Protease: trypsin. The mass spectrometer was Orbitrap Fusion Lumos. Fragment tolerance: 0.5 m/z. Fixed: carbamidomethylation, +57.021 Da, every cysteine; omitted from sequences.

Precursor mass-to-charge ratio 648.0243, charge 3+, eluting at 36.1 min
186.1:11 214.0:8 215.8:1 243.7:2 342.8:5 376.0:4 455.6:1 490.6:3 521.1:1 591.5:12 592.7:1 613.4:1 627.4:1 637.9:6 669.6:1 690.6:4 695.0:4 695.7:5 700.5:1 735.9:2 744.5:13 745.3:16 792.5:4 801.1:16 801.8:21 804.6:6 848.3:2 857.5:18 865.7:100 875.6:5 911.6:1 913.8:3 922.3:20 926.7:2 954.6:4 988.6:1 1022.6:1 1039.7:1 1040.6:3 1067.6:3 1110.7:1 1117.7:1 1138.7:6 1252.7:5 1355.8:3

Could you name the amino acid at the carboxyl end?
Arginine, symbol R.

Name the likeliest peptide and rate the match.
VLEIVDRELANVTDVTR
Match confidence: firm

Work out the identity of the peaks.
591.5 is y5, 592.7 is y5 iso1, 690.6 is y6, 695.0 is y12²⁺, 744.5 is y13²⁺, 801.1 is y14²⁺, 804.6 is y7, 865.7 is y15²⁺, 875.6 is y8, 922.3 is y16²⁺, 954.6 is b8, 988.6 is y9, 1067.6 is b9, 1117.7 is y10, 1138.7 is b10, 1252.7 is b11

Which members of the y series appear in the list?
y5, y6, y7, y8, y9, y10, y12, y13, y14, y15 and y16.